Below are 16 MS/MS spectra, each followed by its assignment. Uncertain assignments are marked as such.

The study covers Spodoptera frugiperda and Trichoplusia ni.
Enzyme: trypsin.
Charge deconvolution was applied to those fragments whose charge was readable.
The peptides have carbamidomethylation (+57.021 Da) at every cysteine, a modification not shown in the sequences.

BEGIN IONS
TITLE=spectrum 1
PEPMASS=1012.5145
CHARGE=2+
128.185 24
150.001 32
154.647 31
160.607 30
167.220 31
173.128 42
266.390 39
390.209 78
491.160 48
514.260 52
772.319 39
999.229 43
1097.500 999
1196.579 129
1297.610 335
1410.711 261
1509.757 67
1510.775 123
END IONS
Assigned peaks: -
Peptide: unidentified

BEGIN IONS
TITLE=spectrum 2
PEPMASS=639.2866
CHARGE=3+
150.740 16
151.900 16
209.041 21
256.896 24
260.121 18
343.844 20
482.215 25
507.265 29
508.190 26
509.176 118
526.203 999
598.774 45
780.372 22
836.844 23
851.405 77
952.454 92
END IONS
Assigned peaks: -
Peptide: no reliable match

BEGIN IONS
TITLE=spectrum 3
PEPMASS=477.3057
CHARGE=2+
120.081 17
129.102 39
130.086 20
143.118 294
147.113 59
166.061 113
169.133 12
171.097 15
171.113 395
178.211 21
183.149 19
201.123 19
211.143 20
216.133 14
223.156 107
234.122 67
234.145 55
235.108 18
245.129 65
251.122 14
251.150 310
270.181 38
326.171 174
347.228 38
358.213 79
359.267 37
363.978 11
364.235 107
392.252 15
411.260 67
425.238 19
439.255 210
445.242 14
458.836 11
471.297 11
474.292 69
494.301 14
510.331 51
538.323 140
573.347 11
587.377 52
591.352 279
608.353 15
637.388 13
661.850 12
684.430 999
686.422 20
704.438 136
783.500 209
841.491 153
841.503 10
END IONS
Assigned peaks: -
Peptide: unidentified

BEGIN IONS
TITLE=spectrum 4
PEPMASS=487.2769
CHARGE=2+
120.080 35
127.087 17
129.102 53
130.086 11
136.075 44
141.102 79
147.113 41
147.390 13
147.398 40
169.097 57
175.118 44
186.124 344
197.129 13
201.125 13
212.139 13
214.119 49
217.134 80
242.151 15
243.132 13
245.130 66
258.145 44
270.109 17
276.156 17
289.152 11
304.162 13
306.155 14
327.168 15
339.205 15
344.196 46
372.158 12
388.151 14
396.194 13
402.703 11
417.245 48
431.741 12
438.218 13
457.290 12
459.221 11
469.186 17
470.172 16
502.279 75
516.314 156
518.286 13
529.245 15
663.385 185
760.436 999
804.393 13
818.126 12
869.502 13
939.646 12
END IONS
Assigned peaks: 120.080 -> imm(F), 175.118 -> y1, 186.124 -> a2, 197.129 -> int. VP, 214.119 -> b2, 217.134 -> int. PF-CO, 243.132 -> int. LE, 245.130 -> int. PF, 304.162 -> y2, 344.196 -> int. VPF, 417.245 -> y3, 516.314 -> y4, 663.385 -> y5, 760.436 -> y6
Peptide: NVPFVLER
Confidence: highly likely

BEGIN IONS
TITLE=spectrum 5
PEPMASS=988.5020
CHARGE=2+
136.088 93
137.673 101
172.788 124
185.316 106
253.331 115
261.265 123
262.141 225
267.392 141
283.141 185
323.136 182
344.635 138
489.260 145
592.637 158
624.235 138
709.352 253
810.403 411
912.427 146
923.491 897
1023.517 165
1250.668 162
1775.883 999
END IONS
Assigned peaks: -
Peptide: no confident match

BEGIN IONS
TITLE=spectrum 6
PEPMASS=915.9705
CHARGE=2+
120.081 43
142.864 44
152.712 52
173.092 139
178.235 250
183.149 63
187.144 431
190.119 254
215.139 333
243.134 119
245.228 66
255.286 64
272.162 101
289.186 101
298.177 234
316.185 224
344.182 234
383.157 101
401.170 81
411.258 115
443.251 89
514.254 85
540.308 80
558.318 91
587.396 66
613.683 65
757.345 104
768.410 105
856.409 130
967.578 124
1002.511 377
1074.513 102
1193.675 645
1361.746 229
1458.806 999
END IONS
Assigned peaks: -
Peptide: no peptide assigned

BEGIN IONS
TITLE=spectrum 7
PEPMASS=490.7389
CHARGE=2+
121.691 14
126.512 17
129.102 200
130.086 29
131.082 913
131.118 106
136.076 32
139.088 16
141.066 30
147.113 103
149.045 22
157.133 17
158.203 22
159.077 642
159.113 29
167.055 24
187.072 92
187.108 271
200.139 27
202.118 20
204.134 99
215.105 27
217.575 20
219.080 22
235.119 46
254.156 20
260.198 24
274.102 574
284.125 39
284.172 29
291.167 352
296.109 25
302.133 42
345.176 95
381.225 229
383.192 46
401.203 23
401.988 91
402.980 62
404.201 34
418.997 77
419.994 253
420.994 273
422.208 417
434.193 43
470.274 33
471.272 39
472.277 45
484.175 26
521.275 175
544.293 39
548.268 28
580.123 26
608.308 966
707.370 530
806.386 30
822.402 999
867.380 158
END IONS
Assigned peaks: 129.102 -> y1-H2O, 130.086 -> y1-NH3, 131.082 -> a2, 141.066 -> b2-H2O, 147.113 -> y1, 159.077 -> b2, 187.072 -> int. AD, 187.108 -> y2-NH3, 204.134 -> y2, 215.105 -> int. DV, 219.080 -> int. MS, 274.102 -> b3, 284.125 -> int. DVS-H2O, 291.167 -> y3, 302.133 -> int. DVS, 401.203 -> int. DVSV, 404.201 -> y4-H2O, 422.208 -> y4, 521.275 -> y5, 608.308 -> y6, 707.370 -> y7, 822.402 -> y8
Peptide: SADVSVMSGK
Confidence: almost certain

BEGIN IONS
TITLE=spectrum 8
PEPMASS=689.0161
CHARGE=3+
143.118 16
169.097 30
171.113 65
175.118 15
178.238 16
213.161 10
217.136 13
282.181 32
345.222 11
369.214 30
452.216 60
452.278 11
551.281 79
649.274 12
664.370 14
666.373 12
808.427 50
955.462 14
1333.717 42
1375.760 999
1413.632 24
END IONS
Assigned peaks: 143.118 -> a2, 171.113 -> b2, 175.118 -> y1, 664.370 -> b7
Peptide: IGAVHSVVFAGFSSDSLSER
Confidence: about even

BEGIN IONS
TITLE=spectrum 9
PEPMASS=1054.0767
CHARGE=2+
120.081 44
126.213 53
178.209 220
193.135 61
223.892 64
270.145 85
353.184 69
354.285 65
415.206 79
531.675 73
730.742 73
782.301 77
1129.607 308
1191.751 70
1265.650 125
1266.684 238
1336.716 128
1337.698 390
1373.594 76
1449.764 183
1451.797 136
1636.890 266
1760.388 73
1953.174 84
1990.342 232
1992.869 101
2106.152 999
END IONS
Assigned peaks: -
Peptide: none found

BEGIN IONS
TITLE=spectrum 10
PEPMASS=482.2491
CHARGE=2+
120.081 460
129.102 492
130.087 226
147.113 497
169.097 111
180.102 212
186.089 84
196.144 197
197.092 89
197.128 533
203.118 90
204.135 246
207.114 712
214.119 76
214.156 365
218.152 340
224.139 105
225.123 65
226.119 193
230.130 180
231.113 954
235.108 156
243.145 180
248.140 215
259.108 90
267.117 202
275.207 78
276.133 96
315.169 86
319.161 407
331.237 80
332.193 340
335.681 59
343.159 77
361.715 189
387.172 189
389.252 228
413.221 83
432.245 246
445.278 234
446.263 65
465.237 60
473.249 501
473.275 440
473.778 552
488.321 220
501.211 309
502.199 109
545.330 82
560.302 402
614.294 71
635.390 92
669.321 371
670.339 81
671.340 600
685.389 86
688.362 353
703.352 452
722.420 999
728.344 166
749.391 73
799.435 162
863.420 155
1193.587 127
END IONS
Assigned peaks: 120.081 -> imm(F), 129.102 -> y1-H2O, 130.087 -> y1-NH3, 147.113 -> y1, 218.152 -> y2, 248.140 -> a2, 259.108 -> b2-NH3, 276.133 -> b2, 315.169 -> y3-NH3, 332.193 -> y3, 335.681 -> y6-H2O^2+, 343.159 -> int. DLN, 387.172 -> b3-NH3, 445.278 -> y4, 473.249 -> p-H2O^2+, 501.211 -> b4-H2O, 502.199 -> b4-NH3, 560.302 -> y5, 614.294 -> b5-H2O, 671.340 -> y6-NH3, 688.362 -> y6, 728.344 -> b6-H2O
Peptide: QFQDLNAK
Confidence: almost certain

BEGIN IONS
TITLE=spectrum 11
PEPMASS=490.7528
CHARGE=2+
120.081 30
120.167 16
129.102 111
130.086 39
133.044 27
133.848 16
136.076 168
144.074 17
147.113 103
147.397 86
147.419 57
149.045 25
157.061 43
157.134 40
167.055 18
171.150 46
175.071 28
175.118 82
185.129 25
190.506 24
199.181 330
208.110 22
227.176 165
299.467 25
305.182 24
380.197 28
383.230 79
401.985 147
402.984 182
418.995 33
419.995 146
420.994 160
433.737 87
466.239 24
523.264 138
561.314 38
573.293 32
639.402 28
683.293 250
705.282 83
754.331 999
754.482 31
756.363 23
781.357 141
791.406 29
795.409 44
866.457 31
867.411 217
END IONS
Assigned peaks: 133.044 -> imm(C(cam)), 136.076 -> imm(Y), 157.134 -> int. LA-CO, 175.118 -> y1, 185.129 -> int. LA, 199.181 -> a2, 227.176 -> b2, 466.239 -> y4, 523.264 -> y5, 683.293 -> y6, 754.331 -> y7, 867.411 -> y8
Peptide: ILACGYGAR
Confidence: almost certain

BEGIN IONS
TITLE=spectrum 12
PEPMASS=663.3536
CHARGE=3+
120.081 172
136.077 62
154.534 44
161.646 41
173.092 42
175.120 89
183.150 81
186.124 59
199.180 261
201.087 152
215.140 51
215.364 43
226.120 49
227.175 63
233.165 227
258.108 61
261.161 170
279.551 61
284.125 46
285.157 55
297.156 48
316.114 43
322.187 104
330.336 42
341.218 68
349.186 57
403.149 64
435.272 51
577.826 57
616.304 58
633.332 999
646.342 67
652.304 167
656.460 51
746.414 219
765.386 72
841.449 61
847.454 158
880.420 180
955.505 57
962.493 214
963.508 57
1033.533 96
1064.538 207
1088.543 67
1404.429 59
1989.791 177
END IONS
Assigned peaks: -
Peptide: unassigned

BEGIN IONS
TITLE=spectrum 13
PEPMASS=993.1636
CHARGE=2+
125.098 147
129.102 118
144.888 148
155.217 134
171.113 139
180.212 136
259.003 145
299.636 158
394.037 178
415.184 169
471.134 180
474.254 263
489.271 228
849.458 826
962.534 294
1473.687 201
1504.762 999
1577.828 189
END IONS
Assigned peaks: -
Peptide: no confident match

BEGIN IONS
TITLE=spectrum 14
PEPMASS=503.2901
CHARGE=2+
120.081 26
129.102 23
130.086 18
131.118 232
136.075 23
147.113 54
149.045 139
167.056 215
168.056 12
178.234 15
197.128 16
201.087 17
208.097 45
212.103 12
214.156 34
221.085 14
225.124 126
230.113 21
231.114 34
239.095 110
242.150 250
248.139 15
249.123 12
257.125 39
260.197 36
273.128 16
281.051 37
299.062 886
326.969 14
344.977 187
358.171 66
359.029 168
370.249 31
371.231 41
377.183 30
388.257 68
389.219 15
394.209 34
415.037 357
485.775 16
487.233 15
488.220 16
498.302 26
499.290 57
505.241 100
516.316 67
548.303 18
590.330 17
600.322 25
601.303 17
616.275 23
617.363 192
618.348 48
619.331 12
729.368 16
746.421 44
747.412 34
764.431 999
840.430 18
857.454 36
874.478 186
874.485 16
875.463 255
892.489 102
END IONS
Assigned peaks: 120.081 -> imm(F), 129.102 -> y1-H2O, 130.086 -> y1-NH3, 147.113 -> y1, 212.103 -> int. TQ-H2O, 214.156 -> a2, 225.124 -> b2-NH3, 230.113 -> int. TQ, 231.114 -> int. FT-H2O, 242.150 -> b2, 249.123 -> int. FT, 257.125 -> int. QQ, 260.197 -> y2, 358.171 -> int. TQQ, 370.249 -> y3-H2O, 371.231 -> y3-NH3, 377.183 -> int. QFT, 388.257 -> y3, 389.219 -> b3, 498.302 -> y4-H2O, 499.290 -> y4-NH3, 505.241 -> int. QFTQ, 516.316 -> y4, 601.303 -> b5-NH3, 617.363 -> y5, 746.421 -> y6-H2O, 747.412 -> y6-NH3, 764.431 -> y6, 874.478 -> y7-H2O, 875.463 -> y7-NH3, 892.489 -> y7
Peptide: LQFTQQLK
Confidence: almost certain

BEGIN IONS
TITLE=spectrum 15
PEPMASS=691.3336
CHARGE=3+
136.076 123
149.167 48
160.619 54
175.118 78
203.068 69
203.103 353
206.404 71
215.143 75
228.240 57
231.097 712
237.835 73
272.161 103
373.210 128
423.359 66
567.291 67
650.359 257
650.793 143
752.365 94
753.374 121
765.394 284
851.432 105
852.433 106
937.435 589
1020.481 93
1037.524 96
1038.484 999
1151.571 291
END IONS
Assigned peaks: -
Peptide: no reliable match

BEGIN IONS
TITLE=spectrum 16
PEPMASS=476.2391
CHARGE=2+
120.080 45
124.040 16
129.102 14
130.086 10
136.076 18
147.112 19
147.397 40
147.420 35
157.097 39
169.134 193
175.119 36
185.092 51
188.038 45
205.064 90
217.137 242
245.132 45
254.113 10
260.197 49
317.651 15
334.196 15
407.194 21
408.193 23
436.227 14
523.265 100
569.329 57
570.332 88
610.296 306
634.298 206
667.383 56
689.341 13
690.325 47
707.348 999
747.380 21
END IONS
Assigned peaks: 120.080 -> imm(F), 157.097 -> int. PS-CO, 175.119 -> y1, 185.092 -> int. PS, 217.137 -> a2, 245.132 -> b2, 436.227 -> y3, 523.265 -> y4, 610.296 -> y5, 689.341 -> y6-H2O, 690.325 -> y6-NH3, 707.348 -> y6
Peptide: IMPSSFNR
Confidence: highly likely